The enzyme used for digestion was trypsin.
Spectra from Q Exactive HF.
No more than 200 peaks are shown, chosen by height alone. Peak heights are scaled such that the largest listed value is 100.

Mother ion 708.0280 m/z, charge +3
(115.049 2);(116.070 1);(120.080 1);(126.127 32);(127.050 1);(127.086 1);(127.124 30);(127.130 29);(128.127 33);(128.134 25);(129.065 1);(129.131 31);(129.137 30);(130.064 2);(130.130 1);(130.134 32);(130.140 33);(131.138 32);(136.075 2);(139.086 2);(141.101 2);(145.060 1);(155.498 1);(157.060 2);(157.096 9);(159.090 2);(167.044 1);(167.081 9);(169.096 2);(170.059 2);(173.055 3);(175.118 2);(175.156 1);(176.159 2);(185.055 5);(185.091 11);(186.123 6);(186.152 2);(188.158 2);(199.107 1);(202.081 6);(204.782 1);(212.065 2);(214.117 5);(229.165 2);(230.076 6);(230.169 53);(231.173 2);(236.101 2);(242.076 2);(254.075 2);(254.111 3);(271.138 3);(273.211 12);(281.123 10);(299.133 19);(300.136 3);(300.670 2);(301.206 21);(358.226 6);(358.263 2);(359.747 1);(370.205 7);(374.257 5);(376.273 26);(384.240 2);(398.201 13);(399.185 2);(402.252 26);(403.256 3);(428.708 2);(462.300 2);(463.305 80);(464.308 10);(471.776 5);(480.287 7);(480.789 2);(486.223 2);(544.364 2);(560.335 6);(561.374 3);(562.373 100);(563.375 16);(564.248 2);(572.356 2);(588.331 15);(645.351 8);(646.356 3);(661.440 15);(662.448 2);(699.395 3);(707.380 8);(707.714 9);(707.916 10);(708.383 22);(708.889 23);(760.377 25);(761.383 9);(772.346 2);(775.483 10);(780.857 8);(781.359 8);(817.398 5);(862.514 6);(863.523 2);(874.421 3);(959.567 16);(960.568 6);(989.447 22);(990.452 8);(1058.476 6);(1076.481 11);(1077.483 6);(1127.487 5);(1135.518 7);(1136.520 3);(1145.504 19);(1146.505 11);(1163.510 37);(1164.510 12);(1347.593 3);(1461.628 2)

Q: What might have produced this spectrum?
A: [+229.1629]-ATWGDGGDSSPSNVVSK[+229.1629]
Chance of being right: 0.99

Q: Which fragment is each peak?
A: 115.049 int. GG, 126.127 tag reporter, 127.124 tag reporter, 127.130 tag reporter, 128.127 tag reporter, 128.134 tag reporter, 129.131 tag reporter, 129.137 tag reporter, 130.130 tag reporter, 130.134 tag reporter, 130.140 tag reporter, 131.138 tag reporter, 145.060 int. GD-CO, 157.096 int. SP-CO, 159.090 immonium W, 167.081 int. SP-H2O, 173.055 int. GD, 185.091 int. SP, 186.123 int. NV-CO, 202.081 int. SN, 214.117 int. NV, 230.076 int. GDG, 230.169 whole tag, 231.173 whole tag M+1, 273.211 a1, 281.123 int. PSN-H2O, 299.133 int. PSN, 300.136 int. PSN M+1, 301.206 b1, 358.263 y1-H2O, 374.257 a2, 376.273 y1, 384.240 b2-H2O, 398.201 int. PSNV, 402.252 b2, 403.256 b2 M+1, 463.305 y2, 464.308 y2 M+1, 471.776 y7-NH3++, 480.287 y7++, 480.789 y7++ M+1, 544.364 y3-H2O, 560.335 a3, 562.373 y3, 563.375 y3 M+1, 588.331 b3, 645.351 b4, 646.356 b4 M+1, 661.440 y4, 662.448 y4 M+1, 760.377 b5, 761.383 b5 M+1, 775.483 y5, 817.398 b6, 862.514 y6, 863.523 y6 M+1, 874.421 b7, 959.567 y7, 960.568 y7 M+1, 989.447 b8, 990.452 b8 M+1, 1058.476 b9-H2O, 1076.481 b9, 1077.483 b9 M+1, 1135.518 a10, 1136.520 a10 M+1, 1145.504 b10-H2O, 1146.505 b10-H2O M+1, 1163.510 b10, 1164.510 b10 M+1, 1347.593 b12, 1461.628 b13

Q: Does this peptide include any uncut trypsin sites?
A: It has none.

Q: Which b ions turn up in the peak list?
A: b1, b2, b3, b4, b5, b6, b7, b8, b9, b10, b12 and b13.

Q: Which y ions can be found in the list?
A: y1, y2, y3, y4, y5, y6 and y7.

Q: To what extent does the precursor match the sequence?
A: We calculate m/z 708.0321, so the error is -5.8 ppm.